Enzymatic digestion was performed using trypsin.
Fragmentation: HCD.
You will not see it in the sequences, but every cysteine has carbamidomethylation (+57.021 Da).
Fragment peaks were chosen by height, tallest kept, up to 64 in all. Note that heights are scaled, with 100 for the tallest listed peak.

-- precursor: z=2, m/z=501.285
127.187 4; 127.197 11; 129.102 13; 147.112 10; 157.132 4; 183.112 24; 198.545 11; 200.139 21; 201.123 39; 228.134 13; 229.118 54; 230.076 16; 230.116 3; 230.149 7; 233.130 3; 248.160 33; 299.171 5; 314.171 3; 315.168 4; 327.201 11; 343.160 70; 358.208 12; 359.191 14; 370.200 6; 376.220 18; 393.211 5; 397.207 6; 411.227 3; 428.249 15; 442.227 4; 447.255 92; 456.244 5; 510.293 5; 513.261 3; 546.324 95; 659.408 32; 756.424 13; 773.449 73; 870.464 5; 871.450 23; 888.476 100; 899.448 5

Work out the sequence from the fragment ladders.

The precursor ion at m/z 501.285 carries charge 2+, so its neutral mass is 1000.555 Da.

y series, read from the C-terminus, starting from water plus a proton (19.018):
y1 147.112: +128.094 = K
y2 248.160: +101.048 = T
y3 376.220: +128.060 = Q
y4 447.255: +71.035 = A
y5 546.324: +99.069 = V
y6 659.408: +113.084 = L/I
y7 773.449: +114.041 = N
y8 888.476: +115.027 = D
The gap from the last y ion to the whole peptide (MH+) is 113.09, which corresponds to L/I

Here is the b series, read from the N-terminus and starting from a proton (1.007):
b2 229.118: +228.111 = a gap consistent with D + L/I, or E + V, or M + P
b3 343.160: +114.042 = N
b4 456.244: +113.084 = L/I

The peptide assignment is IDNLVAQTK, for which the calculated mass is 1000.555 Da. Caveat: nothing in these steps tells L from I.

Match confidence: 99%
Assigned peaks: y1-H2O 129.102, y1 147.112, internal NL-CO 200.139, a2 201.123, internal NL 228.134, b2 229.118, internal DN 230.076, y2-H2O 230.149, y2 248.160, internal VAQ 299.171, a3 315.168, internal NLV 327.201, b3 343.160, y3-H2O 358.208, y3-NH3 359.191, y3 376.220, a4 428.249, internal DNLV 442.227, y4 447.255, b4 456.244, y5 546.324, y6 659.408, y7-NH3 756.424, y7 773.449, y8-H2O 870.464, y8-NH3 871.450, y8 888.476